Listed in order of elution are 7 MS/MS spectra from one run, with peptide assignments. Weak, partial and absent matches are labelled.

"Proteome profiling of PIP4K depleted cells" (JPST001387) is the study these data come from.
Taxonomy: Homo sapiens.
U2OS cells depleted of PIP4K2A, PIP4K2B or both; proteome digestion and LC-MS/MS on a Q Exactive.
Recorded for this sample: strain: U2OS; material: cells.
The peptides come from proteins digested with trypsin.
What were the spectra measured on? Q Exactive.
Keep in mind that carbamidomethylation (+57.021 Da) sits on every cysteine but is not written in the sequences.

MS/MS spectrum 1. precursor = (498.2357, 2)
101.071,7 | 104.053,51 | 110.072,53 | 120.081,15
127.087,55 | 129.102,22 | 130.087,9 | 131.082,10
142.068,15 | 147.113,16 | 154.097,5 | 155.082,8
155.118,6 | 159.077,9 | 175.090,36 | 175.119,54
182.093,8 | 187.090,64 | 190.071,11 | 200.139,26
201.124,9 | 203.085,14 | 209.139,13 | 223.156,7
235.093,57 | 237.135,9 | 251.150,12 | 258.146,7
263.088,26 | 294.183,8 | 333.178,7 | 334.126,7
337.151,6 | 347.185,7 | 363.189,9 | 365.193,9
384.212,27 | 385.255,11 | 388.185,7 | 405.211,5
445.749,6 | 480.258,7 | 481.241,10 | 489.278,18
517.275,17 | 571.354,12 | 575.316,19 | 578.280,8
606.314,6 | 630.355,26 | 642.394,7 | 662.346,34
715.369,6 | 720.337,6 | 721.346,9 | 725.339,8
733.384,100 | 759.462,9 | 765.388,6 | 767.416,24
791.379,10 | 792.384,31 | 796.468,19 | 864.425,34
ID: MMASGLTER - 99%
Molecular formula: C39H70N12O14S2
Matched intensity: 35%
Taxon: Homo sapiens
Explained peaks: 104.053 -> Imm-M, 175.119 -> y1, 235.093 -> a2, 258.146 -> internal SGL, 263.088 -> b2, 334.126 -> b3, 388.185 -> y3-NH3, 405.211 -> y3, 575.316 -> y5, 662.346 -> y6, 715.369 -> y7-H2O, 733.384 -> y7, 864.425 -> y8
Further peaks fit a co-eluting peptide: NIHLNLDR (2+), giving 365.193 -> b3, 517.275 -> y4, 630.355 -> y5, 767.416 -> y6

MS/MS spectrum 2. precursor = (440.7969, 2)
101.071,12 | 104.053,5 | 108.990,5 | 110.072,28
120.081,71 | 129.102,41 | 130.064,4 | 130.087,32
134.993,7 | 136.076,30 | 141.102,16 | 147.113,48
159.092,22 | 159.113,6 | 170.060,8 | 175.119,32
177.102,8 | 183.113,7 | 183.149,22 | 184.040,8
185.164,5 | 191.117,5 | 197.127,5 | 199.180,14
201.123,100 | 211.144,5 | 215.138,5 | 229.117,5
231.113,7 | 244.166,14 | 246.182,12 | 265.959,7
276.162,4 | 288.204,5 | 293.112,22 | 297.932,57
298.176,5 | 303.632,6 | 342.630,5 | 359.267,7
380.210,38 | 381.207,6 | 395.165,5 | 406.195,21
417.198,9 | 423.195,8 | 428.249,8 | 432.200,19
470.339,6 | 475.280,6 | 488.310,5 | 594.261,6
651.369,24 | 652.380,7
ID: no reliable match

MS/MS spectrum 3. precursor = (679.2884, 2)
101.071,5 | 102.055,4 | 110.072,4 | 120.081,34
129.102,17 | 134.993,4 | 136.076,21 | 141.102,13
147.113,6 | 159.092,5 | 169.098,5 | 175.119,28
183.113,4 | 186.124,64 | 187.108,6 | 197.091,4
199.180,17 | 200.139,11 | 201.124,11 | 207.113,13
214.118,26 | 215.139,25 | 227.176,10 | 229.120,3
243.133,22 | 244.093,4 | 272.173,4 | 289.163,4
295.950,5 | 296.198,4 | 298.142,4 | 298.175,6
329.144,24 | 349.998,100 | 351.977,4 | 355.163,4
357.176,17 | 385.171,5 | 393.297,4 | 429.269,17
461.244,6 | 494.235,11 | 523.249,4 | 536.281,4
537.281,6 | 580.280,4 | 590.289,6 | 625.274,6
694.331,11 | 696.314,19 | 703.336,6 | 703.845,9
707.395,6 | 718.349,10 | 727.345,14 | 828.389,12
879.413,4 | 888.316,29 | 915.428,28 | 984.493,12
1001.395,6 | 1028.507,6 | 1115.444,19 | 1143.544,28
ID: unknown

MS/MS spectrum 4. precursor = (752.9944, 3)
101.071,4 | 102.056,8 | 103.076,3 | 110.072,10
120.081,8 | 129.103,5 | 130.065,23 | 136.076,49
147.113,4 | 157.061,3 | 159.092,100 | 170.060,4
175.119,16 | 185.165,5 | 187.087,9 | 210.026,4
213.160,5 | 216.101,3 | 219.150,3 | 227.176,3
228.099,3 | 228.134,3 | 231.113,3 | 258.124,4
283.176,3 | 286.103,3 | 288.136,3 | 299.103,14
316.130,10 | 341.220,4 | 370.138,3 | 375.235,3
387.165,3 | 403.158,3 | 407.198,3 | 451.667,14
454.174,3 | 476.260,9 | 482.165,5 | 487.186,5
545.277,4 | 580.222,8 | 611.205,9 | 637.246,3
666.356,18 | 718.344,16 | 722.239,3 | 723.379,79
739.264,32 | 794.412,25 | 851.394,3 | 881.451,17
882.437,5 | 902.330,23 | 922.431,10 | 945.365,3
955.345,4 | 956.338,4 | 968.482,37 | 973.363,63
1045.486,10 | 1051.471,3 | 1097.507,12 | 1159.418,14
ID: unknown

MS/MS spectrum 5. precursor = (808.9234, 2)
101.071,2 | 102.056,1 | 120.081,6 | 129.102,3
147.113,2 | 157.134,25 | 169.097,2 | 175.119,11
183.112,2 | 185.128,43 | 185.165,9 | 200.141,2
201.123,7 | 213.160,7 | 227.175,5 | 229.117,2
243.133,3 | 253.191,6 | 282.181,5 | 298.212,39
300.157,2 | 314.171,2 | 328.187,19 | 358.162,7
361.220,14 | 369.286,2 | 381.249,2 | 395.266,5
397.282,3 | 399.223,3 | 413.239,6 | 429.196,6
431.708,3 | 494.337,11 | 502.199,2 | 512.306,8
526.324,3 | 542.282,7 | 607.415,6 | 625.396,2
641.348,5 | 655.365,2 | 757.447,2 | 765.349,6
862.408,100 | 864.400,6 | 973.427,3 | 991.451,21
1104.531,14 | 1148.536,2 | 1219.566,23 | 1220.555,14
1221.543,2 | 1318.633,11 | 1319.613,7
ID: unidentified

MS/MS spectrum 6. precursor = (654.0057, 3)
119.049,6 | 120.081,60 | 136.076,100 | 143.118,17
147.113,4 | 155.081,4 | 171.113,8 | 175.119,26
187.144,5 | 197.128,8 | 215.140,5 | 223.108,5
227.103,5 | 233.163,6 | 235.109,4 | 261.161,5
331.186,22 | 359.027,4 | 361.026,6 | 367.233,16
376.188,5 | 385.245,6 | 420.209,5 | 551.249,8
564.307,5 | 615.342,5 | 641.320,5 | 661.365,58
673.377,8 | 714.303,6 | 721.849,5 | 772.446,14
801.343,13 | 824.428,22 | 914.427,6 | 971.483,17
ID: not identified

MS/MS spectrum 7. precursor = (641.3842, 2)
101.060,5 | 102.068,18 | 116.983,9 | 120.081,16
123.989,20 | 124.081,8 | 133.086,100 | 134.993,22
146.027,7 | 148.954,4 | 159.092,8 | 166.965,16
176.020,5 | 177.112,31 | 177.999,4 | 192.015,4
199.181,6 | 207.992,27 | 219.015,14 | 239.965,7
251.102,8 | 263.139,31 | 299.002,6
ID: VYIEIKFTLR - 30%
Explained peaks: 120.081 -> Imm-F, 263.139 -> b2